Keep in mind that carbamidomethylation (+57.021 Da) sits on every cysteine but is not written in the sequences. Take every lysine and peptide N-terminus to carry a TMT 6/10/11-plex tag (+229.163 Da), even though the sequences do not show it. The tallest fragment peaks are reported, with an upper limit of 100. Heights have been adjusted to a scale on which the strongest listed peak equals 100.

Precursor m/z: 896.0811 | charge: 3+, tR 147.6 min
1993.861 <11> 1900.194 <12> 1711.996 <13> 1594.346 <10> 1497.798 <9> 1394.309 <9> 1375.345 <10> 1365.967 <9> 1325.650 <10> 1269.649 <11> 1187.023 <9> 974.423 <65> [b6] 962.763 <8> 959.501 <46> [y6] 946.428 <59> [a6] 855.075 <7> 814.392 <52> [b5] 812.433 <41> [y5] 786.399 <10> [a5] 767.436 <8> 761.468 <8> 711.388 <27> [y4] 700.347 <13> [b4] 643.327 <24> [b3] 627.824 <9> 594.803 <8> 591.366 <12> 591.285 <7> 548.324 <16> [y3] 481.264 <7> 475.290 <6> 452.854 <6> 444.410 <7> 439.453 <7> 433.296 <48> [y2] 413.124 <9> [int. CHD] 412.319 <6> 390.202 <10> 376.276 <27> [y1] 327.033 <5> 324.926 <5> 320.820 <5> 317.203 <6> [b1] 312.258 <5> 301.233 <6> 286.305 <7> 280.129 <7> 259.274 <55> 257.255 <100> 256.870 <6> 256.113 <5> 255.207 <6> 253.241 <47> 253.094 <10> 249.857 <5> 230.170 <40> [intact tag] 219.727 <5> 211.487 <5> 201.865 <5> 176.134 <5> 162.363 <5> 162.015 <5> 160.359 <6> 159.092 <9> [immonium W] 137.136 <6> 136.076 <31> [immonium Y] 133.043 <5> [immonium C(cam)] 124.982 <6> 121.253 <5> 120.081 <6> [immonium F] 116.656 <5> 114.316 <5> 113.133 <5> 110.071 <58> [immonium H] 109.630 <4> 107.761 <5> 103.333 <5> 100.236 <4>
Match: SYYGNCHDVDTWFTYDGK 99%
Elemental formula: C116[13C]8H170N26[15N]2O37S
Calculated mass: 2685.2211 Da
Matched intensity: 50%
Bonds covered: 11 of 17
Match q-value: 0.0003
Species: Mytilus galloprovincialis
Measured neutral mass: 2685.221 Da

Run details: Sample from Mytilus galloprovincialis. Sample details: run type: fraction series; material: gills; mixed conditions: control, solvent control (acetone) and TDCPP 10 µg/L at 7 and 28 days; extract: high pH reversed-phase peptide fraction; fraction: fraction 6. The protease used was trypsin. Tandem mass spectra were obtained on LTQ Orbitrap Elite.